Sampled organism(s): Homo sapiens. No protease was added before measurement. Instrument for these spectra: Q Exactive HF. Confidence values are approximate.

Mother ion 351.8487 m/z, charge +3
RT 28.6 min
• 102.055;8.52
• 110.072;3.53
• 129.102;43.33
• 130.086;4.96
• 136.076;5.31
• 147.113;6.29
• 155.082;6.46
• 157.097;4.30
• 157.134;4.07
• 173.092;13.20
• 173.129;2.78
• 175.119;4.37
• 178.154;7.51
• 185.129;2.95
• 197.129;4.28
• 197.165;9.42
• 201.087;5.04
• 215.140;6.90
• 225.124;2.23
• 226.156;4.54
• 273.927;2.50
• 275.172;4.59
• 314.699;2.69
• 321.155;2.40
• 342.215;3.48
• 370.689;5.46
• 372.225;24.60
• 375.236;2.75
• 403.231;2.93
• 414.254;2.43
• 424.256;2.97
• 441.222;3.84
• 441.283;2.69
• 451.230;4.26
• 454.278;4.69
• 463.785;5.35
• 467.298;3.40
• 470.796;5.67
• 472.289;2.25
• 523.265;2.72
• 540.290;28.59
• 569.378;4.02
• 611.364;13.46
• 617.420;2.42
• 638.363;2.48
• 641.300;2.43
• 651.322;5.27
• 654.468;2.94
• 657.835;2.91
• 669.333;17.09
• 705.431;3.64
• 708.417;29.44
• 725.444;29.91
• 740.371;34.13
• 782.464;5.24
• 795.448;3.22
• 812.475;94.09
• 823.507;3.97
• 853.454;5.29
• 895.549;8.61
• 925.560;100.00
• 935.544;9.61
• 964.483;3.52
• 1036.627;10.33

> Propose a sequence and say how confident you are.
AELAEHREV - 0.99

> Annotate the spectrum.
403.231 [y3+], 540.290 [y4+], 669.333 [y5+], 740.371 [y6+], 370.689 [y6++], 853.454 [y7+], 201.087 [b2+], 523.265 [y4-NH3+], 964.483 [y8-H2O+], 173.092 [a2+], 102.055 [imm(E)], 110.072 [imm(H)]

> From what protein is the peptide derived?
Mitoguardin 1 (MIGA1, Q8NAN2), residues 331 to 339.

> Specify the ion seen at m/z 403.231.
The peak at m/z 403.231 comes from y3+, that is, the last 3 residues (REV), charge 1+.

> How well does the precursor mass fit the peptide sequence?
-0.8 ppm, based on a calculated m/z of 351.8490.

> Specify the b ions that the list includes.
b2.